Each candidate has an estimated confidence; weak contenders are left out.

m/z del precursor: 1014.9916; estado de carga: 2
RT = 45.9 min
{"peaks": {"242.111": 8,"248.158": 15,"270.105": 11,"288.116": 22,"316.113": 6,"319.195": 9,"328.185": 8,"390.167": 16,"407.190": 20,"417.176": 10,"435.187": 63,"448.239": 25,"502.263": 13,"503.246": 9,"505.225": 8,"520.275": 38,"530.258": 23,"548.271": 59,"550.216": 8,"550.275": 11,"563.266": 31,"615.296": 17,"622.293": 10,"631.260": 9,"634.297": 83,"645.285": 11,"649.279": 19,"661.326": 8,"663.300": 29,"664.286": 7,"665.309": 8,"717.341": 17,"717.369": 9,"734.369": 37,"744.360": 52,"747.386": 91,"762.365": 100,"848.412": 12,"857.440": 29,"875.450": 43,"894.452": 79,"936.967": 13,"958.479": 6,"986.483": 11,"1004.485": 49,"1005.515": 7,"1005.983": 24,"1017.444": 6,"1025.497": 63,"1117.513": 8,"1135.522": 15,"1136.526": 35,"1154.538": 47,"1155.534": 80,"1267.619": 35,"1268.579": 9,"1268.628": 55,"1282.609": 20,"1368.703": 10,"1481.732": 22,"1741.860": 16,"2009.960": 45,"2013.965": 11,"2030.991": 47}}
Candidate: GTEFIDVLEMFLADEATK 99%
PTMs: none | Formula: C91H141N19O31S | Mass error: -3.7 ppm | Backbone bonds with an ion: 15 of 17 | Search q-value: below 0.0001 | Taxon: Caulobacter vibrioides | Order taken from the database: T2-E3, T17-K18
Fragment annotation:
ion	m/z
y_2	248.158
b_3-H2O	270.105
b_3	288.116
int ADE	316.113
y_3	319.195
int IDV	328.185
a_4	407.190
b_4-H2O	417.176
b_4	435.187
y_4	448.239
int EFID	505.225
a_5	520.275
b_5-H2O	530.258
b_5	548.271
y_5	563.266
y_6	634.297
b_6-H2O	645.285
b_6	663.300
a_7	734.369
b_7-H2O	744.360
y_7	747.386
b_7	762.365
b_8-H2O	857.440
b_8	875.450
y_8	894.452
y_17++	986.483
b_9	1004.485
p-H2O++	1005.983
y_9	1025.497
b_10-H2O	1117.513
b_10	1135.522
y_10-H2O	1136.526
y_10	1154.538
y_11	1267.619
b_11	1282.609
y_13	1481.732
y_15	1741.860

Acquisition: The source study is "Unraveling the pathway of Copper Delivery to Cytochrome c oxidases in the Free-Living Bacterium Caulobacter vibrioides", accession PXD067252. Organism(s): Caulobacter vibrioides NA1000. The sample: strain: NA1000; material: whole cells. Proteins were subjected to digestion with trypsin. These spectra were measured on timsTOF Pro.